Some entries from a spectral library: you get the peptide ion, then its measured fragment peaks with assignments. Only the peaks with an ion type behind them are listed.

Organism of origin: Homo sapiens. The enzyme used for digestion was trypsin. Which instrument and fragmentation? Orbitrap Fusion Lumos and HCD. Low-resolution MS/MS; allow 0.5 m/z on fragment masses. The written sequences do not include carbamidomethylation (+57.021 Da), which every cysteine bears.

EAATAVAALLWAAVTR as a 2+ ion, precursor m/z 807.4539
173.06 : 8 "a2"
175.10 : 6 "y1"
183.03 : 6 "b2-H2O"
201.08 : 11 "b2"
254.12 : 6 "b3-H2O"
272.13 : 16 "b3"
276.19 : 6 "y2"
355.12 : 21 "b4-H2O"
373.06 : 10 "b4"
375.28 : 6 "y3"
426.11 : 20 "b5-H2O"
444.26 : 13 "b5"
446.35 : 11 "y4"
517.34 : 19 "y5"
525.20 : 16 "b6-H2O"
543.20 : 7 "b6"
596.41 : 6 "b7-H2O"
614.24 : 5 "b7"
667.27 : 12 "b8-H2O"
703.36 : 41 "y6"
704.37 : 12 "y6 M+1"
780.33 : 5 "b9-H2O"
816.49 : 45 "y7"
817.48 : 21 "y7 M+1"
929.52 : 39 "y8"
930.49 : 22 "y8 M+1"
1000.57 : 59 "y9"
1001.56 : 29 "y9 M+1"
1054.70 : 6 "y10-NH3"
1071.65 : 100 "y10"
1072.63 : 50 "y10 M+1"
1170.67 : 56 "y11"
1171.70 : 26 "y11 M+1"
1241.69 : 31 "y12"
1242.80 : 21 "y12 M+1"
1342.76 : 15 "y13"
Estimated confidence: 99%